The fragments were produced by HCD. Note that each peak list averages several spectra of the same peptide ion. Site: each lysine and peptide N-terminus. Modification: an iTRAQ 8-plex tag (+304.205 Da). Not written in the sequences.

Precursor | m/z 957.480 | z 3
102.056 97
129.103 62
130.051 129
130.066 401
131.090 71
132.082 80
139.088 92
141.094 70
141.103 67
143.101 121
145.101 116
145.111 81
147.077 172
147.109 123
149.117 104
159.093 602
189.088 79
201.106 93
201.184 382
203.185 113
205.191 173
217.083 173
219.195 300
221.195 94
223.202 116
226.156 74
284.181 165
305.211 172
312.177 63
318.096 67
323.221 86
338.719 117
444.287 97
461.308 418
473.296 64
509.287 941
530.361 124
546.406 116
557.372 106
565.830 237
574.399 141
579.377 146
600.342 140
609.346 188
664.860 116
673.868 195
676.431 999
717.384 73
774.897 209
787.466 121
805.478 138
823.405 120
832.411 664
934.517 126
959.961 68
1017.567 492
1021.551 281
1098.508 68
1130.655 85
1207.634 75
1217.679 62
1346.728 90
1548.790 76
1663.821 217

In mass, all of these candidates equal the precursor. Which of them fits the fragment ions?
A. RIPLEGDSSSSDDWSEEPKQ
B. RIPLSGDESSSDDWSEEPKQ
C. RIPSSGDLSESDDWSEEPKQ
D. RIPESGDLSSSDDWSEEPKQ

C, RIPSSGDLSESDDWSEEPKQ.

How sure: almost certain, 99%
Peak annotations: 147.077 is y1; 579.377 is y2; 676.431 is y3; 338.719 is y3++; 805.478 is y4; 934.517 is y5; 1021.551 is y6; 1207.634 is y7; 574.399 is b2; 1017.567 is b7; 509.287 is b7++; 1130.655 is b8; 565.830 is b8++; 1217.679 is b9; 609.346 is b9++; 1346.728 is b10; 673.868 is b10++; 717.384 is b11++; 1548.790 is b12; 774.897 is b12++; 1663.821 is b13; 832.411 is b13++; 130.051 is y1-NH3; 787.466 is y4-H2O; 557.372 is b2-NH3; 600.342 is b9-H2O++; 664.860 is b10-H2O++; 823.405 is b13-H2O++; 959.961 is b15-H2O++; 546.406 is a2; 189.088 is int(SE-CO); 217.083 is int(SE); 318.096 is int(SDD); 530.361 is int(PK); 102.056 is imm(E); 159.093 is imm(W); 305.211 is whole tag